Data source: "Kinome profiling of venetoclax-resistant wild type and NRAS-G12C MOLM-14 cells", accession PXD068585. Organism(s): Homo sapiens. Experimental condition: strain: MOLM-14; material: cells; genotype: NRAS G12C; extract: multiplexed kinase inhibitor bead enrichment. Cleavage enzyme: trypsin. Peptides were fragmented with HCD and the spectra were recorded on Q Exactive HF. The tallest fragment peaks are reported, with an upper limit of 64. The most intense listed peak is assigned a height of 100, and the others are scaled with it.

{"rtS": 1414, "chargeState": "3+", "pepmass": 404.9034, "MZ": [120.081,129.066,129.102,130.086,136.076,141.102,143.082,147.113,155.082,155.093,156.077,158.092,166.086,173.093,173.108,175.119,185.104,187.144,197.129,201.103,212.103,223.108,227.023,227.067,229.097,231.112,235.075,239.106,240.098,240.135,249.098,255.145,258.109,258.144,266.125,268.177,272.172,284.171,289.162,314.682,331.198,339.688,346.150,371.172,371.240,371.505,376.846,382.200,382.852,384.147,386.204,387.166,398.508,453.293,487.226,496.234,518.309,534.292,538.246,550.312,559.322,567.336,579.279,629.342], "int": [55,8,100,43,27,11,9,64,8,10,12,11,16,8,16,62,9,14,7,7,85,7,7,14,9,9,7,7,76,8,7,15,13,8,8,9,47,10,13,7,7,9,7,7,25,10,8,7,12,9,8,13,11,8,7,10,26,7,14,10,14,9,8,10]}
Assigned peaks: 175.119: y(1) +R, 272.172: y(2) +P, 371.240: y(3) +V, 518.309: y(4) +F, 453.293: b(4), 567.336: b(5) +N, 284.171: b(5)^2, 158.092: y(1)-NH3, 255.145: y(2)-NH3, 629.342: y(5)-NH3, 534.292: y(9)-NH3^2, 268.177: b(2)-NH3, 550.312: b(5)-NH3, 339.688: b(6)-NH3^2, 120.081: Imm-F
Candidate: KRPANQFVPR (confidence 0.99)
Modifications: none; Calculated monoisotopic mass: 1211.6887 Da; Mass error: -0.3 ppm; Explained intensity: 28%; From protein: Casein kinase II subunit beta (CSNK2B, P67870); Position in protein: 177-186; Protein's organism: Homo sapiens; Observed mass: 1211.688 Da